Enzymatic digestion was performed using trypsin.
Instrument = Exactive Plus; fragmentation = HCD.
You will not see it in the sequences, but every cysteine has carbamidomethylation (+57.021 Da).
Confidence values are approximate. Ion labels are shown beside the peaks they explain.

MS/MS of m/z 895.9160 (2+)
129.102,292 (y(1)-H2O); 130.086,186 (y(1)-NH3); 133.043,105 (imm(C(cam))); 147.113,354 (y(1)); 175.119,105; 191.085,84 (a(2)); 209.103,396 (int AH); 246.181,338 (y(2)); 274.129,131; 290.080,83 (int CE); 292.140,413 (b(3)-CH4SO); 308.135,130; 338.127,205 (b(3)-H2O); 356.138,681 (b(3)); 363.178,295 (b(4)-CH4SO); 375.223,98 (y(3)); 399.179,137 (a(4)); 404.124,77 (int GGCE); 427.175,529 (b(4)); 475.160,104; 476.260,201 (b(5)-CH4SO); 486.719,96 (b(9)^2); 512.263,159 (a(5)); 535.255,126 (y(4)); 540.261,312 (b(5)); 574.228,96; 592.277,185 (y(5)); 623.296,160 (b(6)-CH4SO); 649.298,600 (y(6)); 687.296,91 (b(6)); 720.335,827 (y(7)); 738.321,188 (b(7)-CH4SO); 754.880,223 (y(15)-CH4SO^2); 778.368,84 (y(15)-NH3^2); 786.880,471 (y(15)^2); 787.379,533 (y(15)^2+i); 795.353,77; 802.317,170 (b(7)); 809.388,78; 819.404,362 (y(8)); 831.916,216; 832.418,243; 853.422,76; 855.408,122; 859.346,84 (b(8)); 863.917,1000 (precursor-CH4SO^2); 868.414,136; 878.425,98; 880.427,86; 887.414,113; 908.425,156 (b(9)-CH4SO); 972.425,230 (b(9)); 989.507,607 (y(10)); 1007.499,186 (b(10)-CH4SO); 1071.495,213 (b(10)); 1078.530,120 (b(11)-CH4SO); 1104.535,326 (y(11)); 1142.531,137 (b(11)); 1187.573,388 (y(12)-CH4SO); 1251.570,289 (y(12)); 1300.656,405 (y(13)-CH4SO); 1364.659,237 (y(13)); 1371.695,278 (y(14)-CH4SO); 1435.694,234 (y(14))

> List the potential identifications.
M(+15.99)AHALM(+15.99)DGLVAGGCEVK
P(correct): 99%
Not ruled out: none in contention

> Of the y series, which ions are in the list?
y1, y2, y3, y4, y5, y6, y7, y8, y10, y11, y12, y13, y14 and y15.

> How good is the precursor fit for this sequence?
The expected m/z is 895.9153, making the error +0.7 ppm.